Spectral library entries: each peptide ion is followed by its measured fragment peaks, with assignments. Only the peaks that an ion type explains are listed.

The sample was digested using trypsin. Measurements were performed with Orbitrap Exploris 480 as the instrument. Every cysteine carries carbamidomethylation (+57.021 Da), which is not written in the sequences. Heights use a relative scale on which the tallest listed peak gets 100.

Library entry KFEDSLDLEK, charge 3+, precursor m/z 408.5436
120.081   18 [imm(F)] | 129.102   57 [y_1-H2O+] | 130.086   20 [y_1-NH3+] | 147.113   57 [y_1+]
173.128   5 [int(SL-CO)] | 183.113   4 [int(SL-H2O)] | 201.123   36 [int(SL)] | 215.139   19 [int(LE-CO)]
229.118   19 [int(LD)] | 243.134   9 [int(LE)] | 258.145   36 [y_2-H2O+] | 276.155   23 [y_2+]
276.172   4 [b_2+] | 277.120   5 [int(FE)] | 387.203   6 [b_3-H2O+] | 389.238   23 [y_3+]
405.213   22 [b_3+] | 486.256   8 [y_4-H2O+] | 492.245   4 [a_4+] | 502.230   5 [b_4-H2O+]
504.266   100 [y_4+] | 520.240   25 [b_4+] | 579.276   7 [a_5+] | 589.261   29 [b_5-H2O+]
607.271   47 [b_5+] | 617.351   14 [y_5+]
Match probability: 99%

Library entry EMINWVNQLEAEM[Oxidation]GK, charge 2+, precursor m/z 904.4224
129.102   5 [y_1-H2O+] | 147.113   6 [y_1+] | 159.092   15 [imm(W)] | 204.134   11 [y_2+]
228.134   23 [int(IN)] | 233.096   34 [a_2+] | 243.080   7 [b_2-H2O+] | 261.091   47 [b_2+]
273.135   15 [int(NW-CO)] | 287.171   8 [y_3-CH4SO+] | 301.130   18 [int(NW)] | 351.170   24 [y_3+]
356.164   10 [b_3-H2O+] | 374.175   10 [b_3+] | 400.198   9 [int(NWV)] | 414.214   8 [int(INW)]
416.215   7 [y_4-CH4SO+] | 462.202   6 [y_4-H2O+] | 470.205   9 [b_4-H2O+] | 480.212   17 [y_4+]
485.235   5 [int(NQLE)] | 487.251   15 [y_5-CH4SO+] | 488.217   11 [b_4+] | 551.249   40 [y_5+]
616.293   15 [y_6-CH4SO+] | 646.302   7 [a_5+] | 656.285   15 [b_5-H2O+] | 662.280   7 [y_6-H2O+]
674.295   14 [b_5+] | 680.291   34 [y_6+] | 729.381   15 [y_7-CH4SO+] | 793.376   32 [y_7+]
857.438   8 [y_8-CH4SO+] | 921.433   16 [y_8+] | 971.478   66 [y_9-CH4SO+] | 1018.453   13 [y_9-NH3+]
1035.477   100 [y_9+] | 1070.547   53 [y_10-CH4SO+] | 1117.523   8 [y_10-NH3+] | 1134.545   75 [y_10+]
1256.625   25 [y_11-CH4SO+] | 1320.626   30 [y_11+] | 1370.670   27 [y_12-CH4SO+] | 1434.668   29 [y_12+]
Match probability: 99%

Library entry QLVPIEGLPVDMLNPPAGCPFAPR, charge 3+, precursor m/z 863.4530
183.149   2 [int(PI-CO)] | 197.128   2 [int(VP)] | 211.144   1 [int(PI)] | 214.155   3 [a_2+]
228.134   2 [int(LN)] | 242.150   5 [b_2+] | 272.172   2 [y_2+] | 312.155   9 [int(PVD)]
340.186   2 [int(PIE)] | 341.218   6 [b_3+] | 397.208   4 [int(PIEG)] | 443.195   2 [int(PVDM)]
478.229   7 [y_9-NH3++] | 510.292   4 [int(PIEGL)] | 556.279   2 [int(PVDML)] | 587.330   5 [y_5+]
670.322   4 [int(PVDMLN)] | 737.417   2 [b_7+] | 804.380   5 [y_7+] | 832.491   1 [b_8-H2O+]
833.484   1 [b_8-NH3+] | 850.502   9 [b_8+] | 875.417   4 [y_8+] | 972.471   33 [y_9+]
1052.498   2 [y_10-NH3+] | 1069.524   100 [y_10+] | 1143.639   2 [b_11-H2O+] | 1161.653   4 [b_11+]
1183.567   14 [y_11+] | 1292.691   2 [b_12+] | 1296.658   1 [y_12+] | 1738.841   1 [y_16+]
Match probability: 99%

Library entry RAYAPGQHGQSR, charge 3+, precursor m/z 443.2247
110.071   50 [imm(H)] | 112.087   3 [imm(R-NH3)] | 136.076   4 [imm(Y)] | 169.097   3 [int(AP)]
175.119   7 [y_1+] | 195.088   2 [int(HG)] | 226.119   3 [int(APG)] | 245.125   2 [y_2-NH3+]
262.152   3 [y_2+] | 280.154   2 [b_5++] | 283.140   4 [int(PGQ)] | 347.671   4 [y_6-H2O++]
348.165   5 [y_6-NH3++] | 363.214   2 [a_3+] | 390.209   4 [y_3+] | 391.208   9 [b_3+]
430.205   3 [y_4-NH3+] | 434.251   15 [a_4+] | 447.231   74 [y_4+] | 462.246   58 [b_4+]
567.262   5 [y_5-NH3+] | 584.290   89 [y_5+] | 588.325   6 [a_6+] | 599.293   2 [b_6-NH3+]
616.320   36 [b_6+] | 695.322   4 [y_6-NH3+] | 712.345   4 [y_6+] | 716.383   32 [a_7+]
727.355   3 [b_7-NH3+] | 744.378   57 [b_7+] | 752.345   10 [y_7-NH3+] | 769.369   12 [y_7+]
849.393   13 [y_8-NH3+] | 866.423   25 [y_8+] | 881.438   5 [b_8+] | 937.465   5 [y_9+]
1327.662   100 [p+]
Match probability: 99%